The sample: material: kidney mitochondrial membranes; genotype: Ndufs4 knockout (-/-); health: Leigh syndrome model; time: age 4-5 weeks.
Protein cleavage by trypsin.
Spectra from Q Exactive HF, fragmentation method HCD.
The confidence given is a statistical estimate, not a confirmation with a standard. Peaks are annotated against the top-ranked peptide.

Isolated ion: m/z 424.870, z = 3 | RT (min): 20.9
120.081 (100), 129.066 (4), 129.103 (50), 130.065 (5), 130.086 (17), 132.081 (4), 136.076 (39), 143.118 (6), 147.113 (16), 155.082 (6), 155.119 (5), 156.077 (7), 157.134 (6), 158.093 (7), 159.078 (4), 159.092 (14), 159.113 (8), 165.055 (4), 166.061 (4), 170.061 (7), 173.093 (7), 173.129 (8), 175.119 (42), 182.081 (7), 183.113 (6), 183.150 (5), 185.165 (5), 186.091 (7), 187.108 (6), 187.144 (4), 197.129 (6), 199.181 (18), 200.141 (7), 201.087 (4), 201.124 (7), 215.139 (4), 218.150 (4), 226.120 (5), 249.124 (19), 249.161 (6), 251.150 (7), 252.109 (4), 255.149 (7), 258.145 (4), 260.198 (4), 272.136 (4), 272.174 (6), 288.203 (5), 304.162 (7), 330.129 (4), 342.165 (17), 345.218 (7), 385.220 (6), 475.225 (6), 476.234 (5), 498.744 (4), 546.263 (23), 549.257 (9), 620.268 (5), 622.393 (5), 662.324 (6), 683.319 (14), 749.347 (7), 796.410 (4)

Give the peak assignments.
175.119 y1 +R
475.225 y4 +NAD
546.263 y5 +A
683.319 y6 +H
342.165 y6++
796.410 y7 +L
498.744 y9++ +AE
158.093 y1-NH3
272.136 y2-H2O
249.124 a2
330.129 int(EAE)
120.081 imm F

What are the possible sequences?
FEAELHANADR
Conf.: very strong, 99%
Other candidates: none in contention

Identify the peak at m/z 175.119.
m/z 175.119 is due to y1, that is, the last residue (R), charge 1+.

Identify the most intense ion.
The ion at m/z 120.081 is imm F, corresponding to the immonium ion of phenylalanine.

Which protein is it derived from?
Spectrin alpha chain, non-erythrocytic 1 (Sptan1, P16546), residues 1595 to 1605.